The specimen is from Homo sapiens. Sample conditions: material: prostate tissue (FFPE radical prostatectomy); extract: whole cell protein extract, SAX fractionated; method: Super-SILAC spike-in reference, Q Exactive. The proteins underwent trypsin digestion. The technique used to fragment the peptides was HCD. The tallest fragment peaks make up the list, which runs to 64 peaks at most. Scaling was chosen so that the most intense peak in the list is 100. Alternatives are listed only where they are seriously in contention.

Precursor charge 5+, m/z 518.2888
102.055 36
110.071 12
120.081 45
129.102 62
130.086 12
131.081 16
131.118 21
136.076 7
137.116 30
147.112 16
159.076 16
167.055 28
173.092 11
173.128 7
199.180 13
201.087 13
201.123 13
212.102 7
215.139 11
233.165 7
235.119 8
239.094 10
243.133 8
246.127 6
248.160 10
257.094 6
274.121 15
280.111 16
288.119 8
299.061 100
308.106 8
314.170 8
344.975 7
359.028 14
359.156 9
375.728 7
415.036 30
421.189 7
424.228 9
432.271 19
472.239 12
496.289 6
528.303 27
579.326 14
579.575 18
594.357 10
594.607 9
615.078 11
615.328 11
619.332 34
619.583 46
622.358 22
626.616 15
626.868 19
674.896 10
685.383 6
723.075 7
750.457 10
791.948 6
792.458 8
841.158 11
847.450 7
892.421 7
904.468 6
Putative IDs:
1. LC(+57.02)FLDKVEPHATIAEIKNLFTK, probability 90%
Modifications: carbamidomethylation on C2
Molecular formula: C119H191N29O33S
Calculated mass: 2586.3880 Da
Backbone bonds with an ion: 10 of 21
Source protein: Very-long-chain enoyl-CoA reductase (TECR, Q9NZ01)
Measured neutral mass: 2586.408 Da
Peaks accounted for:
102.055 36 Imm-E
110.071 12 Imm-H
120.081 45 Imm-F
129.102 62 y1-H2O
130.086 12 y1-NH3
131.081 16 ?
131.118 21 ?
136.076 7 ?
137.116 30 ?
147.112 16 y1
159.076 16 ?
167.055 28 ?
173.092 11 ?
173.128 7 ?
199.180 13 ?
201.087 13 ?
201.123 13 ?
212.102 7 ?
215.139 11 ?
233.165 7 ?
235.119 8 ?
239.094 10 ?
243.133 8 ?
246.127 6 a2
248.160 10 y2
257.094 6 ?
274.121 15 b2
280.111 16 ?
288.119 8 ?
299.061 100 ?
308.106 8 ?
314.170 8 internal-IAE
344.975 7 ?
359.028 14 ?
359.156 9 ?
375.728 7 y6(2+)
415.036 30 ?
421.189 7 b3
424.228 9 ?
432.271 19 y7(2+)
472.239 12 internal-DKVE
496.289 6 ?
528.303 27 y14(3+)
579.326 14 ?
579.575 18 ?
594.357 10 ?
594.607 9 ?
615.078 11 ?
615.328 11 ?
619.332 34 ?
619.583 46 ?
622.358 22 y5
626.616 15 ?
626.868 19 ?
674.896 10 y12(2+)
685.383 6 y18(3+)
723.075 7 y19(3+)
750.457 10 y6
791.948 6 y14(2+)
792.458 8 ?
841.158 11 ?
847.450 7 ?
892.421 7 ?
904.468 6 ?